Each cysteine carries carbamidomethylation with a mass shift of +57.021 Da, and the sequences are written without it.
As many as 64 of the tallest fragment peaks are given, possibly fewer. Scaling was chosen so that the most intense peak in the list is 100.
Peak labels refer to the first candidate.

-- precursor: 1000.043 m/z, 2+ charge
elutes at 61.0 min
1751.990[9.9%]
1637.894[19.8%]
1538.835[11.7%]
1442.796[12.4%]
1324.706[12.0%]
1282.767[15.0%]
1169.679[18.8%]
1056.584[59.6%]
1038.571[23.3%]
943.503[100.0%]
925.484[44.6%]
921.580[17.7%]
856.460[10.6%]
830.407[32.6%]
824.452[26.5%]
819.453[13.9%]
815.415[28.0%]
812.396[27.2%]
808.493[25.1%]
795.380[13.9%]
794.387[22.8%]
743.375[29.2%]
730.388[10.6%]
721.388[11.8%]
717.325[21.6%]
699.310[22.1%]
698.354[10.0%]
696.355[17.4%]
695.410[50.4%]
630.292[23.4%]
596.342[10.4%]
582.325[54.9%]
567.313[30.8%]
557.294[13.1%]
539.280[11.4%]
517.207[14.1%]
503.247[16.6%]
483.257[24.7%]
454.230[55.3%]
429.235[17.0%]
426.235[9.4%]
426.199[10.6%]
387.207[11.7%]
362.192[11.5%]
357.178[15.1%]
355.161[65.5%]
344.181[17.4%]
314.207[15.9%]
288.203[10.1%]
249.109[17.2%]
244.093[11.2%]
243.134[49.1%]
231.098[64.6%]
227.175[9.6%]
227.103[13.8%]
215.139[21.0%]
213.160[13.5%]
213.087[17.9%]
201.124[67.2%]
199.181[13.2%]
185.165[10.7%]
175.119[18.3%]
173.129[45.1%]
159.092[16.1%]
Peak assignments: 173.13 (a2); 185.17 (internal-VI-CO); 199.18 (internal-LL-CO); 201.12 (b2); 213.16 (internal-VI); 215.14 (internal-IE-CO); 227.10 (internal-PE); 227.18 (internal-LL); 231.10 (y2-H2O); 243.13 (internal-IE); 244.09 (internal-DQ); 249.11 (y2); 314.21 (b3); 344.18 (y3-H2O); 355.16 (internal-PEQ); 357.18 (internal-LDQ); 362.19 (y3); 387.21 (internal-CLL); 429.24 (b4); 454.23 (internal-PEQV); 483.26 (internal-KPEQ); 517.21 (internal-LDQC); 539.28 (b5-H2O); 557.29 (b5); 567.31 (internal-PEQVI); 696.36 (internal-PEQVIE); 699.31 (b6-H2O); 717.33 (b6); 812.40 (b7-H2O); 815.42 (y7); 819.45 (b14++); 830.41 (b7); 925.48 (b8-H2O); 1038.57 (b9-H2O); 1056.58 (b9); 1169.68 (y10); 1282.77 (y11); 1442.80 (y12); 1538.84 (b13); 1637.89 (b14)
First choice: SLLDQCLLLKPEQVIET
ID confidence: 0.99
Chemical formula: C88H151N21O29S
Theoretical neutral mass: 1998.0707 Da
Bond coverage: 11 of 16
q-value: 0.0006
Protein's organism: Cupriavidus necator
Specificity: one end was not made by the enzyme
Stretches of unproven order: S1-L2, P11-Q13, E16-T17

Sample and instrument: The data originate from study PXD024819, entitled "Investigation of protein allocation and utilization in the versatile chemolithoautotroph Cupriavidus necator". The sample derives from Cupriavidus necator H16. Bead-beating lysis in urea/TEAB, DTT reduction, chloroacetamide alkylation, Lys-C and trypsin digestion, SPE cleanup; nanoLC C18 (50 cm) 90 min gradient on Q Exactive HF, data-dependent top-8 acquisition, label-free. Experimental condition: strain: H16 (DSM 428); genome: GCA_000009285.2; material: whole cells; setting: chemostat steady state; medium: minimal medium, ammonium limitation (fructose carbon source); dilution rate: 0.20 per hour. The protease used was trypsin. Instrument: Q Exactive HF (fragmentation by HCD).